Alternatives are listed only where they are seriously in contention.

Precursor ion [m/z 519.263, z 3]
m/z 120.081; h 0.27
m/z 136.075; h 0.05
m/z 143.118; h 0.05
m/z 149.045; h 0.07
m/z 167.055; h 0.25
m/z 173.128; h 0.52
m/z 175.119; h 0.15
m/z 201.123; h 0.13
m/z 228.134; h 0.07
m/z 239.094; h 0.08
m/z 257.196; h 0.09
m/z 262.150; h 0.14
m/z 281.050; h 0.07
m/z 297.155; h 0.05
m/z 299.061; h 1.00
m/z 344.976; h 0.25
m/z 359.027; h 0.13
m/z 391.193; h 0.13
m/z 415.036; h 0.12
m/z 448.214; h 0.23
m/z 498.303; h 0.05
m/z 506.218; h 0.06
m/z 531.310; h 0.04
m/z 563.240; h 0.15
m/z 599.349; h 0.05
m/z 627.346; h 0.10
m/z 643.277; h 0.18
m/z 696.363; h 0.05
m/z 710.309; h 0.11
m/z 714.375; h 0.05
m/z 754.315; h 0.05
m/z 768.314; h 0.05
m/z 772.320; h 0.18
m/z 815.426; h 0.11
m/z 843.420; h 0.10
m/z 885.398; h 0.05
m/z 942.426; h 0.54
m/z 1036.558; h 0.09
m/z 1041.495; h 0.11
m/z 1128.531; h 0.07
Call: TVLNSVGIEHDSER
How sure: 99%
PTMs: none | Chemical formula: C64H106N20O25 | Calculated mass: 1554.7638 Da | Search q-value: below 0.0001 | Organism: Schistosoma mansoni
Identified fragments:
a2	173.128
y1	175.119
b2	201.123
y3	391.193
y4	506.218
y5	643.277
y6-H2O	754.315
y6	772.320
y7	885.398
y8	942.426
y9	1041.495
y10	1128.531
Probably co-isolated: VRELESEFDGESR, charge 3, m/z 518.25; its peaks: y2 262.150, y4 448.214, b4 498.303, y5 563.240, b5 627.346, y6 710.309, b6 714.375, b7 843.420

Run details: The sample is from Schistosoma mansoni. Experimental condition: material: male posterior third (back end); time: adult, 45 days after mouse infection; sex: male. For digestion, trypsin was used.